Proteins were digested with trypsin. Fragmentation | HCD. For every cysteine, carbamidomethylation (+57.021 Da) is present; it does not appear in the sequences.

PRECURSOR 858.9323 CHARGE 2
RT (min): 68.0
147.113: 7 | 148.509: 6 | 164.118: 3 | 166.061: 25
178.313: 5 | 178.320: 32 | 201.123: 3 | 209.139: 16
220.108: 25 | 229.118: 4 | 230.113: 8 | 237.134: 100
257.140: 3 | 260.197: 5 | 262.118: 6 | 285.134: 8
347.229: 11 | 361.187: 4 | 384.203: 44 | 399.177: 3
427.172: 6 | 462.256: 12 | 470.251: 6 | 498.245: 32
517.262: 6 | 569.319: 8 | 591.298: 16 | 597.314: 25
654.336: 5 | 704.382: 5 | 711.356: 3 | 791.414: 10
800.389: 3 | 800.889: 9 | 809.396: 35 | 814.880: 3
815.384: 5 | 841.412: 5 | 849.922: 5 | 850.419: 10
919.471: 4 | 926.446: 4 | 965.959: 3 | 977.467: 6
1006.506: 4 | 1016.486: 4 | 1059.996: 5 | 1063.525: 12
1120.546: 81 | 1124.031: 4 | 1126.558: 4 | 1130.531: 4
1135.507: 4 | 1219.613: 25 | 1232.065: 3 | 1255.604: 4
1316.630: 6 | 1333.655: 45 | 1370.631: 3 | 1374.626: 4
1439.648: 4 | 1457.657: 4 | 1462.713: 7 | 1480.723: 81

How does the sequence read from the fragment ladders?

With m/z 858.9323 and charge 2+, the precursor has a neutral mass of 1715.850 Da.

The y ladder begins at 19.018 (water plus a proton) and is read from the C-terminus:
y1 147.113: +128.095 = K
y2 260.197: +113.084 = L/I
y3 347.229: +87.032 = S
y4 462.256: +115.027 = D
y5 591.298: +129.042 = E
y6 704.382: +113.084 = L/I
y7 791.414: +87.032 = S
y8 919.471: +128.057 = Q
y9 1006.506: +87.035 = S
y10 1063.525: +57.019 = G
y11 1120.546: +57.021 = G
y12 1219.613: +99.067 = V
y13 1333.655: +114.042 = N
y14 1480.723: +147.068 = F
From the last y ion to the intact peptide (MH+): 236.13 = a gap that may be H + V (this step gives no order)

The b ions, taken from the N-terminus, build up from a proton (1.007):
b2 237.134: +236.127 = a gap that may be H + V (this step gives no order)
b3 384.203: +147.069 = F
b4 498.245: +114.042 = N
b5 597.314: +99.069 = V
b6 654.336: +57.022 = G
b7 711.356: +57.020 = G
b9 926.446: +215.090 = a gap that may be N + T, or Q + S (this step gives no order)
b11 1126.558: +200.112 = a gap that may be L/I + S, or T + V (this step gives no order)
b12 1255.604: +129.046 = E
b13 1370.631: +115.027 = D
b14 1457.657: +87.026 = S
MH+ minus water minus the last b ion: 241.19 = a gap that may be K + L/I (this step gives no order)

From these steps alone: (236.127 Da)FNVGGSQSLEDSLK. Each L may be isoleucine.

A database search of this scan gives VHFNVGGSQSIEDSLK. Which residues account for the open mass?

236.127: VH, 236.127 by calculation
Its calculated mass is 1715.848 Da, and the precursor gives 1715.850.

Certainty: 99%
Peaks accounted for: 147.113 = y1; 260.197 = y2; 347.229 = y3; 462.256 = y4; 591.298 = y5; 704.382 = y6; 791.414 = y7; 919.471 = y8; 1006.506 = y9; 1063.525 = y10; 1120.546 = y11; 1219.613 = y12; 1333.655 = y13; 1480.723 = y14; 809.396 = y15 2+; 237.134 = b2; 384.203 = b3; 498.245 = b4; 597.314 = b5; 654.336 = b6; 711.356 = b7; 926.446 = b9; 1126.558 = b11; 1255.604 = b12; 1370.631 = b13; 1457.657 = b14; 1316.630 = y13-NH3; 1462.713 = y14-H2O; 800.389 = y15-H2O 2+; 800.889 = y15-NH3 2+; 1439.648 = b14-H2O; 209.139 = a2; 470.251 = a4; 569.319 = a5; 849.922 = precursor-H2O 2+; 850.419 = precursor-NH3 2+; 201.123 = internal SI; 257.140 = internal HF-CO; 262.118 = internal FN; 285.134 = internal HF; 361.187 = internal FNV; 399.177 = internal HFN